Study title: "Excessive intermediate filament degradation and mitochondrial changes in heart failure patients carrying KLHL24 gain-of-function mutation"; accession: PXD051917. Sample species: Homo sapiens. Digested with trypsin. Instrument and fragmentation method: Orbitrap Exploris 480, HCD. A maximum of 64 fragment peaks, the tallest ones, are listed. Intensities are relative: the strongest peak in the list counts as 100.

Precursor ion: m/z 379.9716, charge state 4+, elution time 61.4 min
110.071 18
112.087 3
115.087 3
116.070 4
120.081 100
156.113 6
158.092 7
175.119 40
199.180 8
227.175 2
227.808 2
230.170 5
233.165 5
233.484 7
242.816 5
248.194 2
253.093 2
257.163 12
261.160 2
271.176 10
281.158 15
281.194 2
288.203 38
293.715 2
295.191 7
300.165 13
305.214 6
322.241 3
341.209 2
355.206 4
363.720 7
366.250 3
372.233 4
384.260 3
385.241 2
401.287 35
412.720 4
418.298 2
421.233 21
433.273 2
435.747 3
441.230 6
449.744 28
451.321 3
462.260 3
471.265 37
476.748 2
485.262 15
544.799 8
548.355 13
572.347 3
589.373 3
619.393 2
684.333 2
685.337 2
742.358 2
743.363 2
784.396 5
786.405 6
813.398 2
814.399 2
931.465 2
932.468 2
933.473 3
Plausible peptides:
1) [TMTpro]-QRHDGAFLIR - 99%
PTMs: a TMTpro tag on the N-terminus | Error: -1.4 ppm | Backbone bonds with an ion: 9 of 9 | Organism: Homo sapiens | Neutral mass: 1515.857 Da
Fragment ions: {"110.071": "imm. H", "112.087": "imm. R-NH3", "120.081": "imm. F", "158.092": "y1-NH3", "175.119": "y1", "199.180": "internal-LI-CO", "227.175": "internal-LI", "233.165": "internal-FL-CO", "242.816": "b3 3+", "253.093": "internal-HD", "261.160": "internal-FL", "271.176": "y2-NH3", "281.158": "b4 3+", "288.203": "y2", "295.191": "b2 2+", "300.165": "b5 3+", "305.214": "cleaved tag", "355.206": "b3-NH3 2+", "363.720": "b3 2+", "384.260": "y3-NH3", "401.287": "y3", "412.720": "b4-NH3 2+", "421.233": "b4 2+", "433.273": "b1", "441.230": "b5-NH3 2+", "449.744": "b5 2+", "476.748": "b6-NH3 2+", "485.262": "b6 2+", "548.355": "y4", "572.347": "b2-NH3", "589.373": "b2", "619.393": "y5"}